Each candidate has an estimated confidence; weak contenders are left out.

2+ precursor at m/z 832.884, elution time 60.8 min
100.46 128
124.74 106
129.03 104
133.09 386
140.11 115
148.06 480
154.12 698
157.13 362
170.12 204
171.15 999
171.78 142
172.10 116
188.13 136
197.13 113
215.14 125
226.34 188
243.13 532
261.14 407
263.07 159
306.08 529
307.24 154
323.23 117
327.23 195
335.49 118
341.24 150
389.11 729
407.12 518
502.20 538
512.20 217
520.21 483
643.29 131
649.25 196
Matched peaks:
ion	m/z
y1	148.06
int. TL-18	197.13
int. TL	215.14
y2-18	243.13
y2	261.14
b2	306.08
b3-18	389.11
b3	407.12
b4-18	502.20
b4	520.21
b5	649.25
Sequence: (carb)-DM(ox)TLEGDDLILEIE (confidence 0.40)
Neutral mass: 1663.753 Da

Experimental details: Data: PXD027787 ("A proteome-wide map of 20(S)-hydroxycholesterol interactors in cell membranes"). This one is from Mus musculus. Proteolysis was carried out with trypsin. Fragmentation mode: HCD.